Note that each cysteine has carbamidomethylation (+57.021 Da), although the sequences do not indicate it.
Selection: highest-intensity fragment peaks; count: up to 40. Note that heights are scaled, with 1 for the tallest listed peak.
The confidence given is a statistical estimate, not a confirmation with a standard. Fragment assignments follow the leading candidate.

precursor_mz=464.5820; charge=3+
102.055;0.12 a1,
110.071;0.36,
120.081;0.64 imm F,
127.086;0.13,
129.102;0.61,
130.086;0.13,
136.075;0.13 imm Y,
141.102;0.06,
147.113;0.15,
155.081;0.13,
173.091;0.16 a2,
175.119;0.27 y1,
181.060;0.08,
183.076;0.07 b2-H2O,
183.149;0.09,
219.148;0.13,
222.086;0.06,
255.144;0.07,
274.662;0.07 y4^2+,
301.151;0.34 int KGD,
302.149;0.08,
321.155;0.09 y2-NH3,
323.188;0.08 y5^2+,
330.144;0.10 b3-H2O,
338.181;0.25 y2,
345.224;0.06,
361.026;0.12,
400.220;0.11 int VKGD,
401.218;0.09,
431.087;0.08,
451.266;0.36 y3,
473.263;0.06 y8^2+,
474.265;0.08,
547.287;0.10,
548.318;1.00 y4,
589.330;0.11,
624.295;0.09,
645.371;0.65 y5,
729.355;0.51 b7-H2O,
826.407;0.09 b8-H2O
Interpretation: EAFVKGDPPIYR, 99%
Mods: none
Monoisotopic mass: 1390.7245 Da
Error: -0.2 ppm
Matched intensity: 65%
Bonds covered: 6 of 11
Measured neutral mass: 1390.724 Da
Residues whose order the peaks leave open: E1-V4, K5-D7

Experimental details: Digestion of the proteins employed trypsin. Acquisition was done on Q Exactive Plus.